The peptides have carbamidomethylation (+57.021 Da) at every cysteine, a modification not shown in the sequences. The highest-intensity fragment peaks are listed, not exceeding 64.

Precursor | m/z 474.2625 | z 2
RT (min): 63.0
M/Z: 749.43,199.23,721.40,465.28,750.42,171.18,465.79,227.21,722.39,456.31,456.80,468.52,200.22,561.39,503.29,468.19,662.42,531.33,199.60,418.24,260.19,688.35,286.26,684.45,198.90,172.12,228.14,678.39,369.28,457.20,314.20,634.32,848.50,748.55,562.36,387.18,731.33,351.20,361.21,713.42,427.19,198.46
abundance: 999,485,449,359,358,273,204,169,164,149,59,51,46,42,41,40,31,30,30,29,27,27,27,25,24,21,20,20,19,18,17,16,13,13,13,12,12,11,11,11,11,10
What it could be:
  LISMGADLK - almost certain, 99%
Calculated monoisotopic mass: 946.5158 Da; Bonds covered: 3 of 8; Source protein: Ankyrin repeat domain-containing protein (AB1Y20_021219, A0AB34JKX2); Position in protein: 124-132; Neutral mass: 946.510 Da
Fragment assignments: 199.23 a2, 227.21 b2, 260.19 y2, 286.26 a3, 465.28 p-H2O²⁺, 503.29 y5, 688.35 b7, 721.40 y7, 722.39 y7 13C

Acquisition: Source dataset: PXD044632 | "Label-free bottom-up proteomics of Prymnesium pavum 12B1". organism=Prymnesium parvum. Recorded for this sample: strain: 12B1; material: lyophilized cell pellet; extract: tryptic peptides (urea/SDS lysate). Digestion: trypsin. Spectra were acquired by CID fragmentation; the instrument was Orbitrap Fusion. Fragment masses are of low resolution, good to about 0.5 m/z.